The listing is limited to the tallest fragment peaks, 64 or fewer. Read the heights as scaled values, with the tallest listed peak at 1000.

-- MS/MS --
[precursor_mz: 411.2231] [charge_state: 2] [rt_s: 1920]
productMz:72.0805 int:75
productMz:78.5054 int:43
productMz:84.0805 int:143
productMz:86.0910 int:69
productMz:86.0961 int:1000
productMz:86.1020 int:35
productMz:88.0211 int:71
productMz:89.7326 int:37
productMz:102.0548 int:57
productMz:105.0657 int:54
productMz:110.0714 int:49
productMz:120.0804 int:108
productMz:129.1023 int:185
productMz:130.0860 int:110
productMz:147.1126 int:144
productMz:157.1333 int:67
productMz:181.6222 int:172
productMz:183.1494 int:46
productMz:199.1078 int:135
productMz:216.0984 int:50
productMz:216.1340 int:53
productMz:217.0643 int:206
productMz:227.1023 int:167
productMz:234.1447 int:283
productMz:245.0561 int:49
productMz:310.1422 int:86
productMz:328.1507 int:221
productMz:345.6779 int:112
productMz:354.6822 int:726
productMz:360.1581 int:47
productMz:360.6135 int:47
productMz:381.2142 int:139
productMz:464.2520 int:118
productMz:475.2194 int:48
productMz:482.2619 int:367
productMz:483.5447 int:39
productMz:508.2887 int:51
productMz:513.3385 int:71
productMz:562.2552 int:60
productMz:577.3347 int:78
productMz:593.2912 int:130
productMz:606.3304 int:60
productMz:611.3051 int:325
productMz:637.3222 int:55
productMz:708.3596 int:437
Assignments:
147.1126 → y1 +K
234.1447 → y2 +S
381.2142 → y3 +F
482.2619 → y4 +T
611.3051 → y5 +E
708.3596 → y6 +P
354.6822 → y6^2+
129.1023 → y1-18
130.0860 → y1-17
216.1340 → y2-18
464.2520 → y4-18
593.2912 → y5-18
345.6779 → y6-18^2+
183.1494 → a2
199.1078 → internal PE-28
227.1023 → internal PE
310.1422 → internal PET-18
328.1507 → internal PET
475.2194 → internal PETF
562.2552 → internal PETFS
84.0805 → imm K-17
86.0961 → imm L/I
102.0548 → imm E
120.0804 → imm F
Best hit: LPETFSK 99%
Mods: none
Chemical formula: C38H60N8O12
Calculated monoisotopic mass: 820.4331 Da
Precursor mass error: -1.7 ppm
Cleavages seen: 6 of 6
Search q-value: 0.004
Precursor neutral mass: 820.432 Da
Order not fixed by the main ion series: none

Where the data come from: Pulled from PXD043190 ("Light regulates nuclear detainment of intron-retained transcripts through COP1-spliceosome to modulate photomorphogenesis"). The sample under study is from Arabidopsis thaliana. Conditions of this sample: genotype: DCS2 overexpression (YFP tag); treatment: immunoprecipitation bait DCS2 (YFP tag). Digest: trypsin. The measurements used Orbitrap Fusion as the mass spectrometer and HCD for fragmentation.